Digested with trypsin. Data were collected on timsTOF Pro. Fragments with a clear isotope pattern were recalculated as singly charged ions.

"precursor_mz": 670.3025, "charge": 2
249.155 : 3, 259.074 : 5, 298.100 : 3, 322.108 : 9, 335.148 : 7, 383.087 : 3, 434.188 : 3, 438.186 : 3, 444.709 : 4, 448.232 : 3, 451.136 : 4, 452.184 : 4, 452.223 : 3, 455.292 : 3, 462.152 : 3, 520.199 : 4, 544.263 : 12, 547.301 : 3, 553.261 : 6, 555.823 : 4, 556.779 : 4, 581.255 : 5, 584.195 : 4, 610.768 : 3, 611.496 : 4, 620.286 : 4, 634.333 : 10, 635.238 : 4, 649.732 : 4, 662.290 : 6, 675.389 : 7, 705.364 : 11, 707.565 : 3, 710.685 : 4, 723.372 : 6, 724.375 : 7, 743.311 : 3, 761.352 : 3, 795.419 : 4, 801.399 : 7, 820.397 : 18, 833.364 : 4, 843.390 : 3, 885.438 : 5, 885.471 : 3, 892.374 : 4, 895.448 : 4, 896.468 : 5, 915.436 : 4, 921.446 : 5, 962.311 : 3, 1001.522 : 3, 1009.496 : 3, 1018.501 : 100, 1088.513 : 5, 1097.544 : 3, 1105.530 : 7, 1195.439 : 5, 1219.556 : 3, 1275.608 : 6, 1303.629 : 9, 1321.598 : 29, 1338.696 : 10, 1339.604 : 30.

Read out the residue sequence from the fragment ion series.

The precursor sits at m/z 670.3025 with charge 2+, so the neutral mass is 1338.590 Da.

Take water plus a proton (19.018) as the start and read the y series from the C-terminus:
y2 335.148: +316.130 = a gap consistent with C(+57.02) + R
y3 448.232: +113.084 = L/I
y4 547.301: +99.069 = V
y5 634.333: +87.032 = S
y6 705.364: +71.031 = A
y7 820.397: +115.033 = D
y8 921.446: +101.049 = T
y9 1018.501: +97.055 = P
y10 1105.530: +87.029 = S
From: last y ion; to: whole peptide (MH+); difference: 234.07 = a gap consistent with M(+15.99) + S

b-ion ladder, read starting at the N-terminus, from a single proton (1.007):
b? 322.108: +321.101 = a gap, not read here
b? 520.199: +198.091 = a gap consistent with P + T
b? 635.238: +115.039 = D
b? 892.374: +257.136 = a gap consistent with A + W, or E + K, or R + T
MH+ less water exceeds the last b ion by 429.21, corresponding to a gap, not read here

Sequence with mass gaps: [234.07 Da]SPTDASVL[316.130 Da]. L = Leu or Ile.

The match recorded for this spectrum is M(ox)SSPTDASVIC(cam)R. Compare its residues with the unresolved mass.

234.07 Da is M(ox)S, whose residues add up to 234.067.
316.130 Da is C(cam)R, whose residues add up to 316.132.
Its calculated mass is 1338.591 Da, and the precursor gives 1338.590.

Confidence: 99%
What each peak is: 322.108 -> b3, 335.148 -> y2, 448.232 -> y3, 452.223 -> y8-H2O++, 520.199 -> b5, 544.263 -> y10-H2O++, 547.301 -> y4, 553.261 -> y10++, 634.333 -> y5, 635.238 -> b6, 705.364 -> y6, 820.397 -> y7, 892.374 -> b9, 921.446 -> y8, 1018.501 -> y9, 1088.513 -> y10-NH3, 1105.530 -> y10, 1339.604 -> parent